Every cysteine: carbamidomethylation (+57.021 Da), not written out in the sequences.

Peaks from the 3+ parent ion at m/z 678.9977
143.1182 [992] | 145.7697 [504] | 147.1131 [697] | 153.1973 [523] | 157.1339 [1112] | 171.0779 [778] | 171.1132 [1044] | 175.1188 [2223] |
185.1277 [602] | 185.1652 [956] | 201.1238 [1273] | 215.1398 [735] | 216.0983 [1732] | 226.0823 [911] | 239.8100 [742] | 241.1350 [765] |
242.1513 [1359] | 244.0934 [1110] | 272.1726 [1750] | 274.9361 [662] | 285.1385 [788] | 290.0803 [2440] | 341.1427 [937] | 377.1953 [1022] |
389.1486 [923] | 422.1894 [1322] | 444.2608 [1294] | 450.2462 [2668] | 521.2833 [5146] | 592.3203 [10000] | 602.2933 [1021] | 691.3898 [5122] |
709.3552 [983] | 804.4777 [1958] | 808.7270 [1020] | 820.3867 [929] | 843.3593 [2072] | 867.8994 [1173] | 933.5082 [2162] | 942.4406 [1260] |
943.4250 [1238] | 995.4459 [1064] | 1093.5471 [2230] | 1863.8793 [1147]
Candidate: NEPCSLAAVCELVAAFAGR (near certain)
Chemical formula: C86H139N25O28S2
Precursor mass error: +2.4 ppm
Backbone bonds with an ion: 11 of 18
Residues the ladder does not order: N1-E2, C4-A8, F16-G18
Fragment annotation:
143.1182 [992] internal-AV-CO | 145.7697 [504] n/a | 147.1131 [697] n/a | 153.1973 [523] n/a | 157.1339 [1112] internal-LA-CO | 171.0779 [778] n/a | 171.1132 [1044] internal-AV | 175.1188 [2223] y1 |
185.1277 [602] internal-LA | 185.1652 [956] n/a | 201.1238 [1273] internal-SL | 215.1398 [735] n/a | 216.0983 [1732] a2 | 226.0823 [911] b2-H2O | 239.8100 [742] n/a | 241.1350 [765] n/a |
242.1513 [1359] internal-AAV | 244.0934 [1110] b2 | 272.1726 [1750] n/a | 274.9361 [662] n/a | 285.1385 [788] n/a | 290.0803 [2440] internal-CE | 341.1427 [937] b3 | 377.1953 [1022] n/a |
389.1486 [923] internal-VCE | 422.1894 [1322] n/a | 444.2608 [1294] n/a | 450.2462 [2668] y4 | 521.2833 [5146] y5 | 592.3203 [10000] y6 | 602.2933 [1021] n/a | 691.3898 [5122] y7 |
709.3552 [983] n/a | 804.4777 [1958] y8 | 808.7270 [1020] n/a | 820.3867 [929] n/a | 843.3593 [2072] b8 | 867.8994 [1173] n/a | 933.5082 [2162] y9 | 942.4406 [1260] b9 |
943.4250 [1238] n/a | 995.4459 [1064] n/a | 1093.5471 [2230] y10 | 1863.8793 [1147] n/a

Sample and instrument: Digest: trypsin. The technique used to fragment the peptides was HCD.